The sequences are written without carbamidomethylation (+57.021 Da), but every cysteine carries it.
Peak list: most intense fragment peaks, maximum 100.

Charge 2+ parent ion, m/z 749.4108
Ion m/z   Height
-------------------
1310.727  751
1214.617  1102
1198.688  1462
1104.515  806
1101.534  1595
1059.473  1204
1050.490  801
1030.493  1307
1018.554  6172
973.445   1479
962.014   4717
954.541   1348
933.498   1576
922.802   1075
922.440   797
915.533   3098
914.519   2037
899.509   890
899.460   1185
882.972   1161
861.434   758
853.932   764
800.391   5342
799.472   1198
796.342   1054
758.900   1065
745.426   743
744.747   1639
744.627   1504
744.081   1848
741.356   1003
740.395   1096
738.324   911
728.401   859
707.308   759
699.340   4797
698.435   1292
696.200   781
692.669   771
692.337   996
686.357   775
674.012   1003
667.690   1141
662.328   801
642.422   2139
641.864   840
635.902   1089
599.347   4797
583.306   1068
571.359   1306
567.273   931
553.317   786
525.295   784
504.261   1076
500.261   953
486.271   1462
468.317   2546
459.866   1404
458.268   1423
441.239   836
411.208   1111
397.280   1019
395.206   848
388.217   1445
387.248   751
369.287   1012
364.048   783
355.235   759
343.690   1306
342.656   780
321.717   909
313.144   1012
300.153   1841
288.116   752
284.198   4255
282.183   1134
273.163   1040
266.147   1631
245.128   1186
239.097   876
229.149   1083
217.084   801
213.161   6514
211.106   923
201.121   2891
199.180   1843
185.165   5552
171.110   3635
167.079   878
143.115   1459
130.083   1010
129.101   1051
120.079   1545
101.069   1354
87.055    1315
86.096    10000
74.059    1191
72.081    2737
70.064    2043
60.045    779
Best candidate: GILIAMVTPGSPADR, probability 99%
Elemental formula: C65H112N18O20S
Calculated monoisotopic mass: 1496.8021 Da
Explained intensity: 34%
Peptide ends: one end was not made by the enzyme
Stretches of unproven order: G1-I2, P9-R15
Annotated peaks: immonium S (60.045), immonium P (70.064), immonium V (72.081), immonium T (74.059), immonium L/I (86.096), a2 (143.115), b2 (171.110), b3 (284.198), a4 (369.287), b4 (397.280), b5 (468.317), a6 (571.359), b6 (599.347), b7 (698.435), y7 (699.340), prec-18(2+) (740.395), b8 (799.472), y8 (800.391), y9 (899.460), y10 (1030.493), y11 (1101.534), y12 (1214.617)

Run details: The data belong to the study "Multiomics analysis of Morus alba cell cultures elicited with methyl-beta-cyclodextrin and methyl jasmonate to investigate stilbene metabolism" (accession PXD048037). Sample source (organism): Morus alba. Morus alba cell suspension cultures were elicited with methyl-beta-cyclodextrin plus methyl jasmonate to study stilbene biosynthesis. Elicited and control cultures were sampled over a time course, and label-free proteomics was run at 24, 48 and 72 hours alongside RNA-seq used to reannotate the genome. Sample conditions: material: suspension culture cells; extract: total protein, phenol extraction, tryptic digest. Protease for the digest: trypsin. Note that the data were acquired on 6550 iFunnel Q-TOF LC/MS with CID fragmentation.